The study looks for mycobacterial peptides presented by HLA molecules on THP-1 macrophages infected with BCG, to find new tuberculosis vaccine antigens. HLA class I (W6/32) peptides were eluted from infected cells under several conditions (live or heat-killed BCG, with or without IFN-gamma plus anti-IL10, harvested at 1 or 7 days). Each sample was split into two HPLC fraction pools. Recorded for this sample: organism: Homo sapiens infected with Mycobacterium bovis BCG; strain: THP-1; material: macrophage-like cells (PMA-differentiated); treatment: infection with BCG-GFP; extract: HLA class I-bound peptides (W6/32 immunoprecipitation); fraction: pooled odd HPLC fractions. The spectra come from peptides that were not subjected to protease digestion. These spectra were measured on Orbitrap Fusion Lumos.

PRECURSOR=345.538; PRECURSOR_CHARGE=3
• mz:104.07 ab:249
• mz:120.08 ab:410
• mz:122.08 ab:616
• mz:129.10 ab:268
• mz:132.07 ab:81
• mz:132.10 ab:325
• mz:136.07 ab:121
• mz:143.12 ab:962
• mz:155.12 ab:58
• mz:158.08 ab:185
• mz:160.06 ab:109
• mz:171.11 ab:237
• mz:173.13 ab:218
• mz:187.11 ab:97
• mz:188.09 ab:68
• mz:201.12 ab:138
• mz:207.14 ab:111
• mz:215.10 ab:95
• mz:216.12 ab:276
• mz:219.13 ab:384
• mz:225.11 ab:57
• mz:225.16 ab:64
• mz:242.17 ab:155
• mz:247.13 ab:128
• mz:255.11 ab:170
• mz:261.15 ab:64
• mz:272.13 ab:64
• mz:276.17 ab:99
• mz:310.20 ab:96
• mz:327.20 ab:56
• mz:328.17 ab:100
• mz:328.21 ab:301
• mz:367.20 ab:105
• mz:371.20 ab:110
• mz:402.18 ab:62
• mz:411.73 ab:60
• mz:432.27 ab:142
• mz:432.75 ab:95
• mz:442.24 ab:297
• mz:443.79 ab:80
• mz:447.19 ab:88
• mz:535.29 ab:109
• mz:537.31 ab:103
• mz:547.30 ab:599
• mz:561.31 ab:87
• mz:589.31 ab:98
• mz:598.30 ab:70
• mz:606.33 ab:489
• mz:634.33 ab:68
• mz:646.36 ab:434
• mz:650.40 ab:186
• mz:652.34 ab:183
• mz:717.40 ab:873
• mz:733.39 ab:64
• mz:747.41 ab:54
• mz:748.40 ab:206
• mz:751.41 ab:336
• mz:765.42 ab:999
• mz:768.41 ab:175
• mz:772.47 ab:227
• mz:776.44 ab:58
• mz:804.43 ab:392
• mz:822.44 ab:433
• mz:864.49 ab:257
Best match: VAVDRFKSL
Estimated confidence: 0.99
Mods: none; Molecular formula: C47H79N13O13; Calculated monoisotopic mass: 1033.5920 Da; Backbone bonds with an ion: 5 of 8; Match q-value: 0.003; From protein: ATP-binding cassette sub-family C member 5 (ABCC5, O15440); Residues the ladder does not order: V1-A2, R5-K7
What each peak is:
765.42  y(6)
143.12  a(2)
547.30  int(DRFK)
120.08  Imm-F
219.13  y(2)
132.10  y(1)
442.24  int(AVDR)
864.49  y(7)
171.11  b(2)
748.40  y(6)-NH3
650.40  y(5)
432.27  int(RFK)
201.12  y(2)-H2O
371.20  int(VDR)
432.75  y(7)++
747.41  y(6)-H2O